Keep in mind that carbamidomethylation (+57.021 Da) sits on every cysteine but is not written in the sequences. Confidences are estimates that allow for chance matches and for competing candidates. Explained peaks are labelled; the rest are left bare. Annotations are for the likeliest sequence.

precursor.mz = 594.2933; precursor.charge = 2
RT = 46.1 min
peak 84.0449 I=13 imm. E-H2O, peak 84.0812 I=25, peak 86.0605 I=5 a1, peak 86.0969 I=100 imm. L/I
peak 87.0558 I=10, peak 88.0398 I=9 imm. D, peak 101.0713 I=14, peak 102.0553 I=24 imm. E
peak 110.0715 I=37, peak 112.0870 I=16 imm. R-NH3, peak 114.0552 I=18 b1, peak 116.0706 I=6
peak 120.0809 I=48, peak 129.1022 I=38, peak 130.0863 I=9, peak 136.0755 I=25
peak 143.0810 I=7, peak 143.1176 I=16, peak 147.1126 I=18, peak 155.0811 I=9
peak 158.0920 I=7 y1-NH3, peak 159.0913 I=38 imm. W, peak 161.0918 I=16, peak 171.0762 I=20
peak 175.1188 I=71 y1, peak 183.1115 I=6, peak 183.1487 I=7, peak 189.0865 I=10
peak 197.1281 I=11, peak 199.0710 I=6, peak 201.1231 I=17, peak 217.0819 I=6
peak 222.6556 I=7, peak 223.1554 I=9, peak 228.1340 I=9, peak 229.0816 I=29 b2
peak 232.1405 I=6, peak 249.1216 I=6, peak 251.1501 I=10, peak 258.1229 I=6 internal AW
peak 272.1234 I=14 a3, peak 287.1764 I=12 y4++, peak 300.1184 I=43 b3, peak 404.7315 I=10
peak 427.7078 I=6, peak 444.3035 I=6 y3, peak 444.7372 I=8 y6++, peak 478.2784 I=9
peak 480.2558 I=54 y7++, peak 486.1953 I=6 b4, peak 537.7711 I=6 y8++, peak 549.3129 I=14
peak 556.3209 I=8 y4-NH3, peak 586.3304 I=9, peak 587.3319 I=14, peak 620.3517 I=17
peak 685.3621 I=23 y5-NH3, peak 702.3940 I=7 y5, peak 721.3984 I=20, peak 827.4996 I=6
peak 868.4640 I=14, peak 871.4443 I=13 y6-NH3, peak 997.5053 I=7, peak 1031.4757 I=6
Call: [Acetyl]-ADAWEEIRR - near certain, 99%
Elemental formula: C51H78N16O17; Protein's organism: Homo sapiens; Precursor neutral mass: 1186.572 Da

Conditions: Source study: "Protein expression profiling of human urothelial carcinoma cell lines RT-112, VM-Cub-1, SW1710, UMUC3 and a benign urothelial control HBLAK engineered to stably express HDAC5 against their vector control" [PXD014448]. Taxon: Homo sapiens. The sample: strain: VM-CUB-1; material: cultured cells; genotype: empty vector control; health: urothelial carcinoma; medium: DMEM GlutaMAX with 10% fetal calf serum. The peptides come from proteins digested with trypsin. Precursors were fragmented using HCD; instrument: Q Exactive.